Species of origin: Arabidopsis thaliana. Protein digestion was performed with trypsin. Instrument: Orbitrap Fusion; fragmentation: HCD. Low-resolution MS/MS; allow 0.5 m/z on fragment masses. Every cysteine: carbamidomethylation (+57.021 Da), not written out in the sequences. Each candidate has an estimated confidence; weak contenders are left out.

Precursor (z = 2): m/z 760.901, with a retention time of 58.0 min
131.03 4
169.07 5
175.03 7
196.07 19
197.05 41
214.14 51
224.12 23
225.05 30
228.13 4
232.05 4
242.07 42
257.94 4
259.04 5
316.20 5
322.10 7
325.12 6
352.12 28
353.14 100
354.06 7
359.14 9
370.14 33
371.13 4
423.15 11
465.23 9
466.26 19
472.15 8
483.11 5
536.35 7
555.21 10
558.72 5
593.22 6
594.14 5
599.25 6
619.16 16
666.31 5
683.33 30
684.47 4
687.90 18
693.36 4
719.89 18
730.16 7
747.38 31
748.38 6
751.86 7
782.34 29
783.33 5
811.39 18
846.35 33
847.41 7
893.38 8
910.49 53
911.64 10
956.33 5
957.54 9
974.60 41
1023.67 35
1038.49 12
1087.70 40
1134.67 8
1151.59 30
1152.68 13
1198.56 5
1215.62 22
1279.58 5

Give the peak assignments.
{"y1 +R": 175.03, "y2 +M[+15.9949]": 322.10, "y3 +T": 423.15, "y4 +L": 536.35, "y5 +M[+15.9949]": 683.33, "y6 +Q": 811.39, "y7 +V": 910.49, "y8 +Q": 1038.49, "y9 +L": 1151.59, "y10 +Q": 1279.58, "b2 +QL": 242.07, "b3 +Q": 370.14, "y5-NH3": 666.31, "y7-NH3": 893.38, "y9-NH3": 1134.67, "y11-H2O^2": 687.90, "b2-H2O": 224.12, "b2-NH3": 225.05, "b3-H2O": 352.12, "b3-NH3": 353.14, "b4-H2O": 465.23, "b4-NH3": 466.26, "b5-H2O": 593.22, "b6-NH3": 693.36, "a2": 214.14, "a8": 957.54, "precursor-H2O^2": 751.86, "b3-NH3 13C": 354.06, "b3 13C": 371.13, "y5 13C": 684.47, "y7 13C": 911.64, "y9 13C": 1152.68}

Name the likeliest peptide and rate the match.
QLQLQVQM[+15.9949]LTM[+15.9949]R
Reliability: firm

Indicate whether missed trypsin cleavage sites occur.
There are none.

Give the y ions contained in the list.
y1, y2, y3, y4, y5, y6, y7, y8, y9 and y10.

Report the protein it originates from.
Transcription factor SPATULA (SPT, Q9FUA4), residues 245 to 256 (not unique: other genes encoding it, 3).

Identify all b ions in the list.
b2 and b3.